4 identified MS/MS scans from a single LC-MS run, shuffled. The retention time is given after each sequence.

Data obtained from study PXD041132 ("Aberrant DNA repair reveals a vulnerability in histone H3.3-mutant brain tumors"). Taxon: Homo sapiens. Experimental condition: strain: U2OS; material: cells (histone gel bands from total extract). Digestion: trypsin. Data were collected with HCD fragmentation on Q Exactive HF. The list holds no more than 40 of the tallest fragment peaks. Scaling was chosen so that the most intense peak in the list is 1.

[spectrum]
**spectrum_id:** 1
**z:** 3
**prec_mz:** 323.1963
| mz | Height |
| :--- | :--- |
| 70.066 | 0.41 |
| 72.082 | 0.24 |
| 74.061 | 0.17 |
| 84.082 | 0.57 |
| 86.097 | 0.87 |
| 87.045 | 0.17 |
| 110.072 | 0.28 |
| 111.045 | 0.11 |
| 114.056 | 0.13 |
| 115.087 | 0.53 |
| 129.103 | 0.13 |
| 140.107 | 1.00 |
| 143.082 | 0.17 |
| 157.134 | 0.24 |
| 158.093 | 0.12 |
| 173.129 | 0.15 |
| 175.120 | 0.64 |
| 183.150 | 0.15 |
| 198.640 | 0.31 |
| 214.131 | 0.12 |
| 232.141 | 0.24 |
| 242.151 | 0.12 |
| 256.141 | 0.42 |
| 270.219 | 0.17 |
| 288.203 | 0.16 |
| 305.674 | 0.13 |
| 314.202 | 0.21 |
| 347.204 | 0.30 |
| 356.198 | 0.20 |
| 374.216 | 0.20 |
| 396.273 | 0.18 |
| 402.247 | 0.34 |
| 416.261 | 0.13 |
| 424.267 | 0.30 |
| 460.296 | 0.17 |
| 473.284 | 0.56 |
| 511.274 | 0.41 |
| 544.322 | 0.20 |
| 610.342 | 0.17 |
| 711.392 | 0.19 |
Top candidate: GRPIAGK(prop)GR (strong, 90%)
Annotated peaks:
175.120 → y1 +R
232.141 → y2 +G
416.261 → y3 +K(prop)
473.284 → y4 +G
544.322 → y5 +A
214.131 → b2 +GR
424.267 → b4 +PI
158.093 → y1-NH3
396.273 → a4
242.151 → internal-IAG
70.066 → immonium P
86.097 → immonium L/I
Recorded at 30.1 min

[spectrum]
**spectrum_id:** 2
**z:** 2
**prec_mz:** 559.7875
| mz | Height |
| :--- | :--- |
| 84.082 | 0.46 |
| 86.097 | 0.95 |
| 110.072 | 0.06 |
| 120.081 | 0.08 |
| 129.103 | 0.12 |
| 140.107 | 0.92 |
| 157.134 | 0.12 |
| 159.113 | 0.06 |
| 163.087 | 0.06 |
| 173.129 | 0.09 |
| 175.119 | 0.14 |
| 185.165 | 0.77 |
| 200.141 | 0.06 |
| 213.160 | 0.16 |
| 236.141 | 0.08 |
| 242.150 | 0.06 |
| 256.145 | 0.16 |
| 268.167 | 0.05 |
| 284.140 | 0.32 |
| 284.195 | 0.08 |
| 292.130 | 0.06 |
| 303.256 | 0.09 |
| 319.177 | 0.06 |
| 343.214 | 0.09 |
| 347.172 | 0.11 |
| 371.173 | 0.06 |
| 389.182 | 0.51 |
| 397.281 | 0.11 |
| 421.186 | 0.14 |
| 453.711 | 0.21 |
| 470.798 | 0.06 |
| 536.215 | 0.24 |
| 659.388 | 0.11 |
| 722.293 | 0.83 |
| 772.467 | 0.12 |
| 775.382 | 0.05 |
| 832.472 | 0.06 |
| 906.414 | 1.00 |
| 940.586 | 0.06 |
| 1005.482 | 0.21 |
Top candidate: IVK(prop)WDRDM (strong, 90%)
Annotated peaks:
421.186 → y3 +RDM
536.215 → y4 +D
722.293 → y5 +W
906.414 → y6 +K(prop)
453.711 → y6(2+)
1005.482 → y7 +V
213.160 → b2 +IV
397.281 → b3 +K(prop)
185.165 → a2
284.195 → internal-VK(prop)
86.097 → immonium L/I
Recorded at 51.5 min

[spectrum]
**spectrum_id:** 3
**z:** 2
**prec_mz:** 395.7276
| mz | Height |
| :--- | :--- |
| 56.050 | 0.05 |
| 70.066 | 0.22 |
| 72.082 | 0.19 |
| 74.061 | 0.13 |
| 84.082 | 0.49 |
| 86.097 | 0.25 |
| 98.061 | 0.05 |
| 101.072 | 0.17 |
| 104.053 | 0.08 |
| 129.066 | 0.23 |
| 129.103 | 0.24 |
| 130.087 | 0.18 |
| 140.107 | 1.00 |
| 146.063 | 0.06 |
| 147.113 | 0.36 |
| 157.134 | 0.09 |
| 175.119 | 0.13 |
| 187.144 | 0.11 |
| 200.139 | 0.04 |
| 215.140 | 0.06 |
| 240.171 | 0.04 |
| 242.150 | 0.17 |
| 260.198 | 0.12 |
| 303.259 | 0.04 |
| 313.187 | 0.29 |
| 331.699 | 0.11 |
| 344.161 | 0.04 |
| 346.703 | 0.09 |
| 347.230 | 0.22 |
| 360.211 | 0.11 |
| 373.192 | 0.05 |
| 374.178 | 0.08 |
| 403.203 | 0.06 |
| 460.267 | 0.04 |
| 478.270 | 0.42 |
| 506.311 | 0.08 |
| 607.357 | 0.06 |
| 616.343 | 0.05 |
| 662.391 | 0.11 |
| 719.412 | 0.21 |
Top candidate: AGK(prop)MSLK (strong, 90%)
Annotated peaks:
147.113 → y1 +K
260.198 → y2 +L
347.230 → y3 +S
478.270 → y4 +M
662.391 → y5 +K(prop)
331.699 → y5(2+)
719.412 → y6 +G
360.211 → y6(2+)
129.066 → b2 +AG
313.187 → b3 +K(prop)
129.103 → y1-H2O
130.087 → y1-NH3
101.072 → a2
242.150 → internal-GK(prop)
373.192 → internal-GK(prop)M
403.203 → internal-K(prop)MS
84.082 → immonium K-NH3
86.097 → immonium L/I
104.053 → immonium M
Recorded at 38.4 min

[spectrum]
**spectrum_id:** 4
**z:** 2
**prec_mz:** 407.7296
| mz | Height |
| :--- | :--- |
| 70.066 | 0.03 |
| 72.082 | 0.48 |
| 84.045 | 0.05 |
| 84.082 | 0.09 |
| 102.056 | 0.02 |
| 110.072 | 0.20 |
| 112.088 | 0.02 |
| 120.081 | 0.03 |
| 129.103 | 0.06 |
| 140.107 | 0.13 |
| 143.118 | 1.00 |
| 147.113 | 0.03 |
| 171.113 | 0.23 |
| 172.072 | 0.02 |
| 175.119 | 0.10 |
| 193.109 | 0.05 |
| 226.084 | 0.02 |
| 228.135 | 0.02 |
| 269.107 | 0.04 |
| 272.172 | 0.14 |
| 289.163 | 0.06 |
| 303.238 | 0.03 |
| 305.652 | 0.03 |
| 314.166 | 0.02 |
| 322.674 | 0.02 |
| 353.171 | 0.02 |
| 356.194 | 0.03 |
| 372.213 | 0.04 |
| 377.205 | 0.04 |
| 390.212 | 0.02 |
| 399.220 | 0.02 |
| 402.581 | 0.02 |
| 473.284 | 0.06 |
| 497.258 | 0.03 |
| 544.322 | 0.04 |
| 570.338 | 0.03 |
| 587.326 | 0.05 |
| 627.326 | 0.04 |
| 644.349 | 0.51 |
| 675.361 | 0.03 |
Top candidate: AVGNK(prop)NR (strong, 90%)
Annotated peaks:
175.119 → y1 +R
289.163 → y2 +N
473.284 → y3 +K(prop)
587.326 → y4 +N
644.349 → y5 +G
322.674 → y5(2+)
372.213 → y6(2+) +V
171.113 → b2 +AV
228.135 → b3 +G
627.326 → y5-NH3
314.166 → y5-NH3(2+)
143.118 → a2
399.220 → precursor-NH3(2+)
172.072 → internal-GN
356.194 → internal-GNK(prop)
72.082 → immonium V
112.088 → immonium R-NH3
Recorded at 25.7 min